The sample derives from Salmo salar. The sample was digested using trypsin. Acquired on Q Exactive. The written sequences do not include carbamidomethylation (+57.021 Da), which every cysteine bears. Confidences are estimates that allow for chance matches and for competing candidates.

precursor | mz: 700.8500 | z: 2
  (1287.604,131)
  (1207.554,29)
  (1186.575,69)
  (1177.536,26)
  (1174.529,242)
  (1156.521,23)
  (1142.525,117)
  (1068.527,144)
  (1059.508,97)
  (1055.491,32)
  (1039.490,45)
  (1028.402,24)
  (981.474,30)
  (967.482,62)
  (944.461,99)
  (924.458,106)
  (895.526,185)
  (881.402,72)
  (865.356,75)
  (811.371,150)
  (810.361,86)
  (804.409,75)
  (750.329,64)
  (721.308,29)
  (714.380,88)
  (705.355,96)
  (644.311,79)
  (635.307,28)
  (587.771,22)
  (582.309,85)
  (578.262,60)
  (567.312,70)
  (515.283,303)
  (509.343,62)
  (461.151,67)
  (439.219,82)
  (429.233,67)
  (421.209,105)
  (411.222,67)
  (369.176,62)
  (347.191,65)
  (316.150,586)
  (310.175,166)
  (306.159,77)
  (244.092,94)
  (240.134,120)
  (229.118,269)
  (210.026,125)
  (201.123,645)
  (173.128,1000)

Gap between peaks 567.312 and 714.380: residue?
The gap equals 147.068 and corresponds to phenylalanine (F), which has a residue mass of 147.068.

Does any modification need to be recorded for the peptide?
Negative.

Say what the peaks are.
y2 = 310.175, y3 = 439.219, y4 = 567.312, y5 = 714.380, y7 = 944.461, y8 = 1059.508, y9 = 1174.529, y9++ = 587.771, y10 = 1287.604, y10++ = 644.311, y3-H2O = 421.209, y9-H2O = 1156.521, y10-H2O++ = 635.307

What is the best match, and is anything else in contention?
LLDDTEFKEYK
How sure: 99%

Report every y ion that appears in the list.
y2, y3, y4, y5, y7, y8, y9 and y10.

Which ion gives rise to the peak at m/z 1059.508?
The ion y8 accounts for m/z 1059.508: the last 8 residues (DTEFKEYK), charge 1+.

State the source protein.
Apolipoprotein A-I (APOA1, B5XBH3), residues 53 to 63.

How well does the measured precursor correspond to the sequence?
A theoretical m/z of 700.8508 puts the error at -1.2 ppm.